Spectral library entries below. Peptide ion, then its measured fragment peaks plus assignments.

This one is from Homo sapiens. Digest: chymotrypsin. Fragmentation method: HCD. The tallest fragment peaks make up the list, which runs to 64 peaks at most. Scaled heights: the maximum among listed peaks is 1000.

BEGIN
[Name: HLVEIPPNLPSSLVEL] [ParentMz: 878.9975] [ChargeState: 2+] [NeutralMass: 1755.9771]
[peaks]
159.09=68  166.09=141  178.32=363  188.07=72  197.13=68
201.12=114(SL internal)  215.14=68  223.16=69(a2)  227.10=130  227.18=98
228.13=92(NL internal)  229.12=150(VE internal)  229.16=101  236.10=111  243.13=318(y2-18)
251.15=195(b2)  254.11=160  263.14=144  276.13=227  277.12=203
279.13=108  294.15=133  326.17=108  350.22=75(b3)  367.20=119
385.21=69(LPSS internal)  422.24=147(IPPN internal)  454.23=75  479.26=297(b4)  484.28=98(PSSLV internal)
507.29=328(b9(2+))  564.35=184(a5)  572.30=120  592.35=1000(b5)  613.32=108(PSSLVE internal)
619.31=88  624.84=68  633.85=130(b12-18(2+))  675.35=83  689.40=68(b6)
690.39=77(b13-18(2+))  692.39=112  728.88=69  739.85=70  744.41=204(y7)
783.44=93  788.43=88  806.44=82  884.48=69  900.50=256(b8)
905.51=207  936.37=69  1013.58=958(b9)  1034.55=205  1143.58=128
1147.63=69(y11-18)  1155.52=93  1165.65=759(y11)  1242.65=136  1266.69=114(b12-18)
1284.70=99(b12)  1341.72=71  1397.78=174(b13)  1496.85=146(b14)
END
Estimated confidence: almost certain, 99%

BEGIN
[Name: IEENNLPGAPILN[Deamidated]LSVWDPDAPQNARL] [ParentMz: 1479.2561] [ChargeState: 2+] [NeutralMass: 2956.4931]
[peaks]
159.09=44(imm(W))  168.07=57  169.10=68(AP internal)  178.31=89  178.32=550
183.15=58  186.08=57  187.14=66  201.12=59(LS internal)  204.09=121
215.14=58(a2)  229.15=54  243.13=62(b2)  274.09=121  342.18=59(NNL internal)
366.14=57  407.19=128  428.19=45  436.26=57(PGAPI internal)  439.26=48(PILN[Deamidated] internal)
465.25=47  471.22=48(ENNL internal)  493.24=58  549.34=55(PGAPIL internal)  555.24=69
564.28=46  582.25=94(b5-18)  583.24=139(b5-17)  600.26=229(b5)  664.37=57
668.33=130  679.30=66  685.35=64(a6)  696.32=153(b6-17)  698.40=380(y6)
713.35=297(b6)  729.34=72  769.43=414(y7)  777.45=60  921.43=117(b9-17)
938.46=187(b9)  945.54=63  981.51=1000(y9)  1039.55=61  1096.54=262(y10)
1123.09=339(y21(2+))  1179.62=61(y22(2+))  1264.66=167  1282.62=321(y11)  1381.69=122(y12)
1455.03=47  1468.72=181(y13)  1495.75=45  1573.69=45  1581.81=121(y14)
1629.93=56  1696.83=89(y15)  1786.87=47  1809.90=68(y16)  1811.55=44
1817.00=48  1826.09=48  1855.91=48  1930.97=45
END
Estimated confidence: almost certain, 99%

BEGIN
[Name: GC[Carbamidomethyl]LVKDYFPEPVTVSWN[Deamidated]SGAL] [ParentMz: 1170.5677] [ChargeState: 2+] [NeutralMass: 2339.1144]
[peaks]
159.09=126(imm(W))  175.07=58  178.31=204  197.13=54(PV internal)  201.12=68(VT internal)
218.06=106(b2)  227.10=91(PE internal)  229.15=122  240.13=77  274.12=86(SW internal)
280.17=156(PVT-18 internal)  298.18=66(PVT internal)  303.13=61  313.11=71  331.13=255(N[Deamidated]SGA internal)
331.14=285(b3)  379.23=65  389.15=67(SWN[Deamidated] internal)  397.25=61(PVTV internal)  402.22=69(a4)
407.19=59(KDY internal)  423.22=127(PEPV internal)  430.21=175(b4)  444.21=72(y5-18)  462.22=494(y5)
476.18=87(SWN[Deamidated]S internal)  506.26=75(VKDY internal)  554.26=161(KDYF internal)  586.23=168  604.24=156
605.33=95  623.34=92(PEPVTV internal)  648.30=547(y6)  653.33=88  673.34=162(b6)
717.32=65(y7-18)  735.33=548(y7)  744.86=75(b13-18(2+))  780.36=130  785.38=60
808.40=55(a7)  834.40=74(y8)  836.40=333(b7)  935.45=154(y9)  955.47=120(a8)
965.46=63(b8-18)  976.48=75  983.47=1000(b8)  1011.48=62  1080.51=54(b9)
1113.56=64(y11-18)  1131.57=368(y11)  1176.60=63  1181.57=64(a10)  1209.56=687(b10)
1357.67=384(y13)  1405.69=403(b12)  1504.73=102(y14)  1506.73=138(b13)  1587.79=84(b14-18)
1605.80=472(b14)  1674.82=81(b15-18)  1692.83=141(b15)  1878.91=94(b16)
END
Estimated confidence: highly likely, 90%